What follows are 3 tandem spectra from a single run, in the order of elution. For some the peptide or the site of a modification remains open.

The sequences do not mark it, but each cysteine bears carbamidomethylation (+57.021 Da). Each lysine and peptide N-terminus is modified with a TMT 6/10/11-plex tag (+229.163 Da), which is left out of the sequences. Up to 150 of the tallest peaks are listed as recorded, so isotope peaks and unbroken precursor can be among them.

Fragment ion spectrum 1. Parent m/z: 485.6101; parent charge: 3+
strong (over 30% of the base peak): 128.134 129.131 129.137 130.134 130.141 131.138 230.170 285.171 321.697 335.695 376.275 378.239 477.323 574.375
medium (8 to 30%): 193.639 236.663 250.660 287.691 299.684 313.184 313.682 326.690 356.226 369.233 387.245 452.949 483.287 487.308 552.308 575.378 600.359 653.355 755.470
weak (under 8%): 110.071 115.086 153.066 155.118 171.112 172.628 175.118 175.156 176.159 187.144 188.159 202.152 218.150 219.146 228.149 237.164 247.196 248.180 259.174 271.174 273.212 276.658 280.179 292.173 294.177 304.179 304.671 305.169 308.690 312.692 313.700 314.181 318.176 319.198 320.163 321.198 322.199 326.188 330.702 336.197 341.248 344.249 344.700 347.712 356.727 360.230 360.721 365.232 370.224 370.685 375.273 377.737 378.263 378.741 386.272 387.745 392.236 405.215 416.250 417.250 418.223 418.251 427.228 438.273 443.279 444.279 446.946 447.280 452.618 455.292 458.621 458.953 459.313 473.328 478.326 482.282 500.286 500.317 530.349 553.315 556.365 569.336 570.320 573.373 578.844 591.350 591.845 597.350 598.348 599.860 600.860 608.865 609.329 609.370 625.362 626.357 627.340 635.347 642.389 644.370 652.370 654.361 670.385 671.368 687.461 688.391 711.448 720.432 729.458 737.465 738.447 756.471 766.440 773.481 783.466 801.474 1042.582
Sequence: RNS[+79.9663]TIPTK (prob. 80%); else RNST[+79.9663]IPTK (prob. 20%)
These differ only in where the modification sits.
Fragment ions for the first candidate: tag reporter = 128.134 | tag reporter = 129.131 | tag reporter = 129.137 | tag reporter = 130.134 | tag reporter = 130.141 | tag reporter = 131.138 | b(1)++ = 193.639 | cleaved tag = 230.170 | b(2)++ = 250.660 | b(3)-H3PO4++ = 285.171 | y(3)++ = 287.691 | b(4)-H3PO4++ = 335.695 | b(4)-H3PO4++ M+1 = 336.197 | y(1) = 376.275 | b(1) = 386.272 | b(5)-H3PO4++ = 392.236 | precursor-H3PO4+++ = 452.949 | y(2)-H2O = 459.313 | y(2) = 477.323 | y(2) M+1 = 478.326 | b(2)-NH3 = 483.287 | b(2) = 500.317 | y(3)-H2O = 556.365 | b(3)-H3PO4 = 569.336 | y(3) = 574.375 | y(3) M+1 = 575.378 | b(4)-H3PO4 = 670.385 | y(4) = 687.461 | b(5)-H3PO4 = 783.466

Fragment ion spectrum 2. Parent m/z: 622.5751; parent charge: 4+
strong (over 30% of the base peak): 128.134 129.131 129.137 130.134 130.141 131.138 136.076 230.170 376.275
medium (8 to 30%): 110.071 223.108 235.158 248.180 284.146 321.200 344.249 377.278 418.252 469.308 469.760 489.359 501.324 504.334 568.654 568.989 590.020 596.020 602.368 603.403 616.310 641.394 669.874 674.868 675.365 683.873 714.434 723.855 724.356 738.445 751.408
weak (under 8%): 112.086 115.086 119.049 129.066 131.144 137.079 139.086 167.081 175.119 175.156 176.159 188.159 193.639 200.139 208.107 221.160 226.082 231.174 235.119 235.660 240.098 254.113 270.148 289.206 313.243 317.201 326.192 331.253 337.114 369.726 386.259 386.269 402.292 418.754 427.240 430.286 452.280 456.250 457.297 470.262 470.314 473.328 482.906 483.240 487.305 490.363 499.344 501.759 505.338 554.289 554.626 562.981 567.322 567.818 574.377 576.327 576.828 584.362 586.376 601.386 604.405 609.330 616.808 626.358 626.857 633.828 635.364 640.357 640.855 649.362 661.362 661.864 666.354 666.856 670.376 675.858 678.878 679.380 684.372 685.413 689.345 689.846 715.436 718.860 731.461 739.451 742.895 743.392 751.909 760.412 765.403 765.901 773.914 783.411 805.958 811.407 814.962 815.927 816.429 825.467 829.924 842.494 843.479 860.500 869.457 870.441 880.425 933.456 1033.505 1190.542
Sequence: RT[+79.9663]PGRPTSSQSYEQNIK (prob. 70%); else RTPGRPTS[+79.9663]SQSYEQNIK (prob. 10%); else RTPGRPTSS[+79.9663]QSYEQNIK (prob. 10%); else RTPGRPT[+79.9663]SSQSYEQNIK (prob. 5%)
These differ only in where the modification sits.
Fragment ions for the first candidate: imm R-NH3 = 112.086 | tag reporter = 128.134 | tag reporter = 129.131 | tag reporter = 129.137 | tag reporter = 130.134 | tag reporter = 130.141 | tag reporter = 131.138 | tag reporter = 131.144 | imm Y = 136.076 | imm Y M+1 = 137.079 | b(1)++ = 193.639 | cleaved tag = 230.170 | cleaved tag M+1 = 231.174 | b(2)-H3PO4++ = 235.158 | b(2)-H3PO4++ M+1 = 235.660 | b(2)++ = 284.146 | y(1) = 376.275 | y(1) M+1 = 377.278 | b(1) = 386.269 | b(2)-H3PO4 = 469.308 | b(2)-H3PO4 M+1 = 470.314 | y(2) = 489.359 | y(2) M+1 = 490.363 | b(9)-H3PO4++ = 576.327 | b(9)-H3PO4++ M+1 = 576.828 | y(3)-NH3 = 586.376 | y(3) = 603.403 | y(3) M+1 = 604.405 | b(9)-H2O++ = 616.310 | b(9)-H2O++ M+1 = 616.808 | b(10)-H3PO4++ = 640.357 | b(10)-H3PO4++ M+1 = 640.855 | b(11)-H3PO4++ = 683.873 | b(11)-H3PO4++ M+1 = 684.372 | b(10)++ = 689.345 | b(10)++ M+1 = 689.846 | y(4)-NH3 = 714.434 | y(4)-NH3 M+1 = 715.436 | b(11)-H2O++ = 723.855 | b(11)-H2O++ M+1 = 724.356 | y(4) = 731.461 | b(12)-H3PO4++ = 765.403 | b(12)-H3PO4++ M+1 = 765.901 | b(13)-H3PO4++ = 829.924 | y(5)-H2O = 842.494 | y(5)-NH3 = 843.479 | y(5) = 860.500

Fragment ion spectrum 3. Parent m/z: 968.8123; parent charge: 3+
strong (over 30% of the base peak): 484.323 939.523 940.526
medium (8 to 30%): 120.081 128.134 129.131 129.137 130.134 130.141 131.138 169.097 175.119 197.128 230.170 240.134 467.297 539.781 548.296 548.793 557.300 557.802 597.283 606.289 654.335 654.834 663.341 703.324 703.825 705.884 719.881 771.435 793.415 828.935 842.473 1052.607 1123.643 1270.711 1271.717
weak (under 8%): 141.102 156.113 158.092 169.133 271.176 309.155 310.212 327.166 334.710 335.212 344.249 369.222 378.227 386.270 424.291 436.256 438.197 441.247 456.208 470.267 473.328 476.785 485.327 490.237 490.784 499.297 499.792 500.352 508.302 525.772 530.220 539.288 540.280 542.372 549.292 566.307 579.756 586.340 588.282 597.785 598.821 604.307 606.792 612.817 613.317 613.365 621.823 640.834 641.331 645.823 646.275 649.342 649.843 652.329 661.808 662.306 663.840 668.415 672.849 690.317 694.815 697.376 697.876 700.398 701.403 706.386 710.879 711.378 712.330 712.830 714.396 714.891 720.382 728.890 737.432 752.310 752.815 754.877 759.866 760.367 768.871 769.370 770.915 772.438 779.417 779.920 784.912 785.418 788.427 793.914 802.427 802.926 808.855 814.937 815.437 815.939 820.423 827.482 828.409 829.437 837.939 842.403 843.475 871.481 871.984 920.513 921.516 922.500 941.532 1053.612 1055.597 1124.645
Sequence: RRGS[+79.9663]SGS[+79.9663]VDETLFALPAASEPVIR (prob. 50%); else RRGS[+79.9663]S[+79.9663]GSVDETLFALPAASEPVIR (prob. 25%); else RRGS[+79.9663]SGSVDET[+79.9663]LFALPAASEPVIR (prob. 15%)
These differ only in where the modification sits.
Fragment ions for the first candidate: imm F = 120.081 | tag reporter = 128.134 | tag reporter = 129.131 | tag reporter = 129.137 | tag reporter = 130.134 | tag reporter = 130.141 | tag reporter = 131.138 | internal-PA-CO = 141.102 | y(1)-NH3 = 158.092 | internal-PA = 169.097 | internal-PV-CO = 169.133 | y(1) = 175.119 | internal-PV = 197.128 | cleaved tag = 230.170 | internal-PAA = 240.134 | y(2)-NH3 = 271.176 | internal-PVI = 310.212 | internal-PAAS = 327.166 | b(4)-H3PO4++ = 334.710 | b(4)-H3PO4++ M+1 = 335.212 | b(5)-H3PO4++ = 378.227 | b(1) = 386.270 | internal-PAASE = 456.208 | y(4)-NH3 = 467.297 | y(9)++ = 470.267 | y(4) = 484.323 | y(4) M+1 = 485.327 | b(7)-H3PO4++ = 490.237 | b(7)-H2O++ = 530.220 | b(2) = 542.372 | b(8)-H2O++ = 579.756 | b(9)-H3PO4++ = 597.283 | b(9)-H3PO4++ M+1 = 597.785 | y(5) = 613.365 | b(9)++ = 646.275 | b(10)-H3PO4++ = 661.808 | b(10)-H3PO4++ M+1 = 662.306 | b(4)-H3PO4 = 668.415 | y(6) = 700.398 | y(6) M+1 = 701.403 | b(11)-H3PO4++ = 712.330 | b(11)-H3PO4++ M+1 = 712.830 | b(11)-H2O++ = 752.310 | b(11)-H2O++ M+1 = 752.815 | b(12)-H3PO4++ = 768.871 | b(12)-H3PO4++ M+1 = 769.370 | y(7) = 771.435 | y(7) M+1 = 772.438 | b(12)-H2O++ = 808.855 | b(13)-H3PO4++ = 842.403 | y(8) = 842.473 | y(8) M+1 = 843.475 | y(9)-NH3 = 922.500 | y(9) = 939.523 | y(9) M+1 = 940.526 | y(9) M+2 = 941.532 | y(10) = 1052.607 | y(10) M+1 = 1053.612 | y(11) = 1123.643 | y(11) M+1 = 1124.645 | y(12) = 1270.711 | y(12) M+1 = 1271.717

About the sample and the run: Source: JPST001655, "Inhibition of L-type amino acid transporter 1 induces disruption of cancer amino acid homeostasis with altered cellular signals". The sample under study is from Homo sapiens. Experimental condition: material: biliary tract cancer cells; strain: KKU-213; time: 30 min; extract: Fe(III)-IMAC phosphopeptide enrichment. Cleaved with trypsin. Instrument = Q Exactive.